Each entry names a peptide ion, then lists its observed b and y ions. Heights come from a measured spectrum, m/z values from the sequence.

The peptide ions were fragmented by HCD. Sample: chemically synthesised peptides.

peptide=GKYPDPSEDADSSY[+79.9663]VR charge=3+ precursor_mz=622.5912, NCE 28
mz = 175.12 | abundance = 160 | annotation = y1
mz = 186.12 | abundance = 370 | annotation = b2
mz = 274.19 | abundance = 160 | annotation = y2
mz = 346.14 | abundance = 180 | annotation = y5 2+
mz = 349.19 | abundance = 290 | annotation = b3
mz = 403.66 | abundance = 60 | annotation = y6 2+
mz = 517.22 | abundance = 320 | annotation = y3
mz = 530.73 | abundance = 70 | annotation = b10 2+
mz = 561.27 | abundance = 290 | annotation = b5
mz = 604.25 | abundance = 620 | annotation = y4
mz = 653.25 | abundance = 250 | annotation = y11 2+
mz = 691.28 | abundance = 1000 | annotation = y5
mz = 745.35 | abundance = 150 | annotation = b7
mz = 759.29 | abundance = 40 | annotation = y13 2+
mz = 806.31 | abundance = 940 | annotation = y6
mz = 874.39 | abundance = 70 | annotation = b8
mz = 877.35 | abundance = 260 | annotation = y7
mz = 989.42 | abundance = 190 | annotation = b9
mz = 992.37 | abundance = 260 | annotation = y8
mz = 1060.46 | abundance = 70 | annotation = b10
mz = 1175.49 | abundance = 60 | annotation = b11

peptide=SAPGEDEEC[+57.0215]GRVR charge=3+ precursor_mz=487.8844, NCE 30
mz = 159.08 | abundance = 95 | annotation = b2
mz = 175.12 | abundance = 32 | annotation = y1
mz = 324.17 | abundance = 48 | annotation = y5 2+
mz = 388.70 | abundance = 48 | annotation = y6 2+
mz = 453.22 | abundance = 159 | annotation = y7 2+
mz = 510.73 | abundance = 127 | annotation = y8 2+
mz = 575.25 | abundance = 175 | annotation = y9 2+
mz = 603.76 | abundance = 1000 | annotation = y10 2+
mz = 644.27 | abundance = 32 | annotation = b12 2+
mz = 652.29 | abundance = 905 | annotation = y11 2+

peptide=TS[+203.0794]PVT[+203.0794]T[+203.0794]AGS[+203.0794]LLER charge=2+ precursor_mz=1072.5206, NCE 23
mz = 175.12 | abundance = 70 | annotation = y1
mz = 304.16 | abundance = 80 | annotation = y2
mz = 392.17 | abundance = 160 | annotation = b2
mz = 530.33 | abundance = 60 | annotation = y4
mz = 876.94 | abundance = 980 | annotation = y11 2+
mz = 877.46 | abundance = 1000 | annotation = y6
mz = 948.50 | abundance = 90 | annotation = y7
mz = 1252.63 | abundance = 90 | annotation = y8
mz = 1556.75 | abundance = 170 | annotation = y9
mz = 1752.87 | abundance = 220 | annotation = y11